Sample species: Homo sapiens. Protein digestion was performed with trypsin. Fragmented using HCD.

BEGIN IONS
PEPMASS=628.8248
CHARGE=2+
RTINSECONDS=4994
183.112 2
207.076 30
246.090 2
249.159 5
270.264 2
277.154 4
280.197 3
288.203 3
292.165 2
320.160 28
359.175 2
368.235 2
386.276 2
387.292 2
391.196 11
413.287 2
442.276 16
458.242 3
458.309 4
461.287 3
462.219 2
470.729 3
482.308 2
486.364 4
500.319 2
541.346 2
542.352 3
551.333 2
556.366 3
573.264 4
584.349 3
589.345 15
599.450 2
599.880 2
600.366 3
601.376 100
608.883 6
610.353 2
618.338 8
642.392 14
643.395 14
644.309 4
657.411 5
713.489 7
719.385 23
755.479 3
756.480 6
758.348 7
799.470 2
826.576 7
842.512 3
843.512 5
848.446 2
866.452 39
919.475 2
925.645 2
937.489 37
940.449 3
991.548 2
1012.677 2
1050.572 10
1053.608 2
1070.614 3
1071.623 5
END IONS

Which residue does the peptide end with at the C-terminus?
Arginine, written R.

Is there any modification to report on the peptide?
Yes, the peptide bears carbamylation on the N-terminus and carbamidomethylation on C6.

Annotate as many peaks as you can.
288.203 = y2 +IR | 458.309 = y4 +GL | 618.338 = y5 +C(+57.02) | 719.385 = y6 +T | 866.452 = y7 +F | 937.489 = y8 +A | 1050.572 = y9 +L | 207.076 = b1 +(+43.01)-Y | 320.160 = b2 +L | 391.196 = b3 +A | 848.446 = y7-H2O | 919.475 = y8-H2O | 292.165 = a2

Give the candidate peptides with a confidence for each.
(+43.01)-YLAFTC(+57.02)GLIR
ID confidence: high

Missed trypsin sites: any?
Missed cleavages: none.